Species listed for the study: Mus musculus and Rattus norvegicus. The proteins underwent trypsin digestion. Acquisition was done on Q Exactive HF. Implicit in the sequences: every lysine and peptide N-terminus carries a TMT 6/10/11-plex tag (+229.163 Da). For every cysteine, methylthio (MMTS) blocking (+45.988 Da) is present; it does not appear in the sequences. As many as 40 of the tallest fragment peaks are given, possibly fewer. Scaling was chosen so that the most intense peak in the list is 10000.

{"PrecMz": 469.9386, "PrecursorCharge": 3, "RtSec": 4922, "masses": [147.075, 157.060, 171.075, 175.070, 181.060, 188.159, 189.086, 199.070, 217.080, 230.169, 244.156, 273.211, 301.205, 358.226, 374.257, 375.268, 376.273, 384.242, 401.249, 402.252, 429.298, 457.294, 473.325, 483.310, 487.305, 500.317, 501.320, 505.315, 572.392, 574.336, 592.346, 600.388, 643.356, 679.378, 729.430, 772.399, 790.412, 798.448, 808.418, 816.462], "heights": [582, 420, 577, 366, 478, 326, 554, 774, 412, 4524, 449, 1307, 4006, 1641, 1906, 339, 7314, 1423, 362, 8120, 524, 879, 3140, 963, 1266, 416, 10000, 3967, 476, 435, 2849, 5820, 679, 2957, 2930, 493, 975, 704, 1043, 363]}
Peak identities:
- 501.32: b3
- 402.25: b2
- 376.27: y1
- 600.39: b4
- 230.17: intact tag
- 301.21: b1
- 505.32: y2
- 473.33: a3
- 679.38: y4
- 729.43: b5
- 592.35: y3
- 374.26: a2
- 384.24: b2-H2O
- 273.21: a1
- 487.31: y2-H2O
- 808.42: y5
- 790.41: y5-H2O
- 483.31: b3-H2O
- 199.07: int(ES-H2O)
- 798.45: b6-H2O
- 147.08: int(SS-CO)
- 189.09: int(ES-CO)
- 572.39: a4
- 244.16: y2-H2O++
- 574.34: y3-H2O
- 157.06: int(SS-H2O)
- 217.08: int(ES)
- 175.07: int(SS)
- 816.46: b6
Match: ATVVESSEK [0.99]
PTMs: only the fixed ones; Formula: C55[13C]8H108N12[15N]2O21; Calculated mass: 1406.8023 Da; Explained intensity: 91%; Backbone bonds with an ion: 8 of 8; Measured neutral mass: 1406.794 Da; Order taken from the database: none